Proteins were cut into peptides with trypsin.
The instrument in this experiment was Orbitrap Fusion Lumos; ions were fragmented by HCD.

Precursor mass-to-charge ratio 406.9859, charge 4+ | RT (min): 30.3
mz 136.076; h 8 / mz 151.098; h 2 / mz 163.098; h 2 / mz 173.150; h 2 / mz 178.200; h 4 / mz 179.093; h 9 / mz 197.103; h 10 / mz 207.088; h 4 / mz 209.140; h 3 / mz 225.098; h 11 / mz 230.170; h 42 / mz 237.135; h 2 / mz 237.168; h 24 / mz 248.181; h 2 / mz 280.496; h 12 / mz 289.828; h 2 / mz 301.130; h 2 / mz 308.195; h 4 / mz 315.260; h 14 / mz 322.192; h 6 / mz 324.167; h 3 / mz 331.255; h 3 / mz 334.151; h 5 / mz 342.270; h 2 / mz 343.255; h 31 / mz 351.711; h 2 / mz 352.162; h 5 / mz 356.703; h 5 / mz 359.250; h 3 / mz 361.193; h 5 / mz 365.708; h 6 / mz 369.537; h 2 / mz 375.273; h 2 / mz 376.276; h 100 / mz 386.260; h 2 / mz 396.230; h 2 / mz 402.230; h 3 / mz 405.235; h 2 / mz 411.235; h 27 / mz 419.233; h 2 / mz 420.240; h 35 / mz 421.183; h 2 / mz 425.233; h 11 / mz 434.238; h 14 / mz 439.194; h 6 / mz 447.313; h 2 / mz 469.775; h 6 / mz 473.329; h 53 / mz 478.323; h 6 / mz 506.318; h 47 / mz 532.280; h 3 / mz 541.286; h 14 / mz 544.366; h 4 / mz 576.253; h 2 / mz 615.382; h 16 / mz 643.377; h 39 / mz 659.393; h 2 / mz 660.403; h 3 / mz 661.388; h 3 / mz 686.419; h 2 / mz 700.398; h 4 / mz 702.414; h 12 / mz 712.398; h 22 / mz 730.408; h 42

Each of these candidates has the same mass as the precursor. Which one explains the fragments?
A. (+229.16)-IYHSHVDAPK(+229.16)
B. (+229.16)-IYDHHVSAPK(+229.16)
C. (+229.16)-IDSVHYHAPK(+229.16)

Choice A ((+229.16)-IYHSHVDAPK(+229.16)). Series b and y, matched ions: 15 for A, 8 for B and 7 for C.

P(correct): 99%
Fragment annotation: 136.08 (Y immonium), 197.10 (int(HS-CO)), 207.09 (int(HS-H2O)), 209.14 (int(HV-CO)), 225.10 (int(HS)), 230.17 (cleaved tag), 237.14 (int(HV)), 237.17 (y2++), 289.83 (b5+++), 301.13 (int(YH)), 315.26 (a1), 322.19 (b3++), 324.17 (int(SHV)), 343.26 (b1), 352.16 (int(HVD)), 356.70 (b4-H2O++), 359.25 (y1-NH3), 361.19 (b7+++), 365.71 (b4++), 376.28 (y1), 425.23 (b5-H2O++), 434.24 (b5++), 439.19 (int(SHVD)), 473.33 (y2), 478.32 (a2), 506.32 (b2), 532.28 (b7-H2O++), 541.29 (b7++), 544.37 (y3), 615.38 (a3), 643.38 (b3), 659.39 (y4), 702.41 (a4), 712.40 (b4-H2O), 730.41 (b4)